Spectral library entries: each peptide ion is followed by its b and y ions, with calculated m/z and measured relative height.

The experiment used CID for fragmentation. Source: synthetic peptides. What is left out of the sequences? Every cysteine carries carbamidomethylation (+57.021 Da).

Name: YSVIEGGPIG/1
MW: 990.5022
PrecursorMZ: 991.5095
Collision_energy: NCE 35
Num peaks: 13
286.176 3 y3
343.198 2 y4
350.171 1 b3
400.219 8 y5
463.255 2 b4
529.262 34 y6
592.298 10 b5
642.346 22 y7
649.319 10 b6
706.341 34 b7
741.414 9 y8
803.393 13 b8
916.477 100 b9

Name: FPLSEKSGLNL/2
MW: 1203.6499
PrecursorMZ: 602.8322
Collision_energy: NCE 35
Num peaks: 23
245.128 17 b2
246.145 7 y2
358.213 14 b3
359.229 4 y3
416.250 3 y4
423.721 1 b8++
424.230 1 y8++
445.245 8 b4
480.263 8 b9++
480.772 5 y9++
503.282 6 y5
529.298 100 y10++
537.285 38 b10++
574.287 87 b5
631.377 13 y6
702.382 8 b6
760.420 21 y7
789.414 6 b7
847.452 57 y8
959.520 24 b9
960.536 48 y9
1057.589 5 y10
1073.563 4 b10

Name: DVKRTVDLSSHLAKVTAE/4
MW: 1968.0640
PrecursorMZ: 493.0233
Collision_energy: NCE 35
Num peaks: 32
148.060 3 y1
215.103 2 b2
219.098 2 y2
350.211 3 b6++
366.219 9 y7++
407.725 10 b7++
413.554 17 b11+++
419.214 1 y4
424.226 1 y12+++
434.748 2 y8++
451.249 8 b12+++
464.267 100 b8++
474.928 3 b13+++
478.264 3 y9++
517.626 2 b14+++
521.780 2 y10++
542.965 5 y15+++
547.309 5 y5
551.299 8 b10++
578.322 11 y11++
584.332 7 b16+++
585.664 45 y16+++
600.346 3 b5
608.011 24 b17+++
618.346 20 y6
619.828 25 b11++
635.836 8 y12++
676.370 2 b12++
711.889 4 b13++
731.430 8 y7
775.936 2 b14++
814.442 1 b7

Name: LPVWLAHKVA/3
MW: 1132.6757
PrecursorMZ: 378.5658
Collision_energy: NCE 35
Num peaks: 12
211.144 5 b2
227.642 2 y4++
263.161 2 y5++
317.218 2 y3
412.742 5 y7++
454.277 4 y4
462.277 44 y8++
510.803 100 y9++
522.821 2 b9++
525.314 3 y5
609.376 2 b5
638.398 1 y6

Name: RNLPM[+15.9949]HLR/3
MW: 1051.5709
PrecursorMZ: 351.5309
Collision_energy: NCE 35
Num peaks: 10
175.119 18 y1
213.135 27 y3++
241.148 36 b4++
271.151 18 b2
288.203 36 y2
335.179 55 y5++
383.195 18 b6++
384.235 100 b3
425.262 82 y3
439.737 18 b7++

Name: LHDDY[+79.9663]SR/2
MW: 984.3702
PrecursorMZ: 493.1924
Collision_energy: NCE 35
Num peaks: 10
175.119 1 y1
251.150 49 b2
366.177 7 b3
436.650 66 y6++
481.204 8 b4
505.181 7 y3
620.208 16 y4
735.234 100 y5
811.266 1 b6
872.293 1 y6

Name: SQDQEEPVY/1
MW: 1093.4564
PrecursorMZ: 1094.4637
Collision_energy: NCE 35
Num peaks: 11
331.125 1 b3
378.202 5 y3
459.183 4 b4
507.245 6 y4
588.226 6 b5
636.288 2 y5
717.269 87 b6
764.346 4 y6
814.321 5 b7
879.373 3 y7
913.390 100 b8

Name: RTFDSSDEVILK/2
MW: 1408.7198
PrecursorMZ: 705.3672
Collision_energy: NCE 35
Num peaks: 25
260.197 25 y2
373.281 16 y3
405.224 3 b3
469.696 11 b8++
472.349 22 y4
503.259 4 y9++
519.230 14 b9++
520.251 100 b4
575.772 7 b10++
576.793 2 y10++
601.392 41 y5
607.283 3 b5
632.314 1 b11++
694.315 5 b6
716.419 1 y6
803.451 2 y7
809.342 56 b7
890.483 81 y8
938.385 60 b8
1005.510 2 y9
1037.453 87 b9
1150.537 96 b10
1152.578 3 y10
1253.626 4 y11
1263.622 44 b11

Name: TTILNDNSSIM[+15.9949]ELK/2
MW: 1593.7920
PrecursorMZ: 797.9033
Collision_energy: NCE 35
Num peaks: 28
260.197 4 y2
316.187 10 b3
389.239 9 y3
412.215 2 y7++
429.271 12 b4
526.750 1 y9++
536.275 36 y4
543.314 6 b5
583.772 3 y10++
640.314 27 y11++
649.359 10 y5
658.341 11 b6
696.856 63 y12++
736.391 25 y6
747.379 2 y13++
772.384 7 b7
823.423 26 y7
859.416 5 b8
937.466 32 y8
946.448 3 b9
1052.493 45 y9
1059.532 7 b10
1166.536 100 y10
1206.567 6 b11
1279.620 44 y11
1335.610 7 b12
1392.704 5 y12
1448.694 12 b13

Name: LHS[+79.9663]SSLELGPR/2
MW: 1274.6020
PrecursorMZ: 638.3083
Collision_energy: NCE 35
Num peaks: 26
251.150 81 b2
272.172 6 y2
286.164 8 y5++
296.610 2 b5++
329.193 52 y3
353.152 5 b6++
386.222 27 y7++
417.673 10 b7++
418.149 7 b3
429.738 2 y8++
442.277 63 y4
474.215 3 b8++
505.181 8 b4
513.237 1 y9++
571.320 59 y5
581.766 91 y10++
592.213 95 b5
684.404 32 y6
705.297 7 b6
771.436 23 y7
834.339 19 b7
858.468 55 y8
947.423 36 b8
1004.445 5 b9
1025.466 100 y9
1101.498 2 b10